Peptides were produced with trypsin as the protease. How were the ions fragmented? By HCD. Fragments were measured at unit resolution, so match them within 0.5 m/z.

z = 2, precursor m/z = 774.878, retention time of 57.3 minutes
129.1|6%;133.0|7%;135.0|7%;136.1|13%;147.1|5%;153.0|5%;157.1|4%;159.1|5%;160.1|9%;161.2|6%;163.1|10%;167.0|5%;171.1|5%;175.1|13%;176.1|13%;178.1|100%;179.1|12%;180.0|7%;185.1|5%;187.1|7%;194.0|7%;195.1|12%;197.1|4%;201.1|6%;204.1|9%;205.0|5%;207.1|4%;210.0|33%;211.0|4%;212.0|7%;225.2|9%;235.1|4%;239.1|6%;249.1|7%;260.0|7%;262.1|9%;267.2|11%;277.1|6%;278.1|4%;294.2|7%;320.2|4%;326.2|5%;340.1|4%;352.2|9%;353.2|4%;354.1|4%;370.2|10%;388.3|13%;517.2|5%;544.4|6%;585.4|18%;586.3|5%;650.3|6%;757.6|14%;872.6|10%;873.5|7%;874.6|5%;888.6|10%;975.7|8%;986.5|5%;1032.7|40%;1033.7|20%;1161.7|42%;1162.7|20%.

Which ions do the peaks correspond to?
175.1 [y1 +R]; 585.4 [y5]; 757.6 [y7 +GD]; 888.6 [y8 +M]; 975.7 [y9 +S]; 1032.7 [y10 +G]; 1161.7 [y11 +E]; 388.3 [b3 +YSH]; 517.2 [b4 +E]; 370.2 [b3-H2O]; 586.3 [y5 13C]; 1033.7 [y10 13C]; 1162.7 [y11 13C]

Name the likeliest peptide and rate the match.
1. YSHEGSMGDIALLR 0.99

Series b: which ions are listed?
b3 and b4.